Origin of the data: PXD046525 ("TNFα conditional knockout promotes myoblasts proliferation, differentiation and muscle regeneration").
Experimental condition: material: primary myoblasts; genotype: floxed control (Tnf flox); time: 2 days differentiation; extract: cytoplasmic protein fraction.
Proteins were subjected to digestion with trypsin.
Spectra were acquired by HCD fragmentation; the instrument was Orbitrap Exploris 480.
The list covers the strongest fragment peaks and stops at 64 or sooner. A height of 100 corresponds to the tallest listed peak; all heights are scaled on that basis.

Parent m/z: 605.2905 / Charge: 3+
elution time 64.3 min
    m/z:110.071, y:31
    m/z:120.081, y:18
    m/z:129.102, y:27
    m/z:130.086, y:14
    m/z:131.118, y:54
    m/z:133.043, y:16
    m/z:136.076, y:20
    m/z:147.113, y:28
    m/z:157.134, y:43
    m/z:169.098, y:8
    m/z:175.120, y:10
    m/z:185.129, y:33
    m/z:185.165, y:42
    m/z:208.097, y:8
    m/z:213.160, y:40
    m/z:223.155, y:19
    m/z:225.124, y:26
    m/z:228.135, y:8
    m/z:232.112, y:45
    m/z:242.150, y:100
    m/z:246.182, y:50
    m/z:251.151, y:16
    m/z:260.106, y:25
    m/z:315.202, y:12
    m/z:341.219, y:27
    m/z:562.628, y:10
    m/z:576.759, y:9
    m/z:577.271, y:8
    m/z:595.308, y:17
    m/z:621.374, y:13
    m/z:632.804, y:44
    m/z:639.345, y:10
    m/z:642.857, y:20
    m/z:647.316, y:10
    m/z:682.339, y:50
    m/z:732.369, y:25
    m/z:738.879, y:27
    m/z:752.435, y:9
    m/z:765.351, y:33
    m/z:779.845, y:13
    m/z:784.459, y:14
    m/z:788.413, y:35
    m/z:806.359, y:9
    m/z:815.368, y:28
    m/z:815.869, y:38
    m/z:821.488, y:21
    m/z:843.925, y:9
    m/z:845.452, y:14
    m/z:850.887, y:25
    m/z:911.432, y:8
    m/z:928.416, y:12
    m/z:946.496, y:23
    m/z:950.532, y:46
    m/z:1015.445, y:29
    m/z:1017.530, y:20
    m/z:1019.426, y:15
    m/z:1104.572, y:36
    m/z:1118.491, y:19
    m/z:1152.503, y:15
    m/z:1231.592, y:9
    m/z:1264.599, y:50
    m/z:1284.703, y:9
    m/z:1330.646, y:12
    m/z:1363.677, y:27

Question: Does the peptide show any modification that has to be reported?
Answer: Yes. Reportable: carbamidomethylation on C13.

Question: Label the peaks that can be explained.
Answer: 175.120 [y1] | 765.351 [y5] | 928.416 [y6] | 1015.445 [y7] | 1152.503 [y8] | 576.759 [y8++] | 779.845 [y12++] | 815.368 [y13++] | 850.887 [y14++] | 185.129 [b2] | 647.316 [b12++] | 806.359 [y13-H2O++] | 157.134 [a2] | 110.071 [H immonium] | 120.081 [F immonium] | 133.043 [C(cam) immonium] | 136.076 [Y immonium] | 815.869 [y13++ M+1]

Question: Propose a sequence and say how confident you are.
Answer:
1) LAAGTFTHSYPFC[Carbamidomethyl]WR (99%)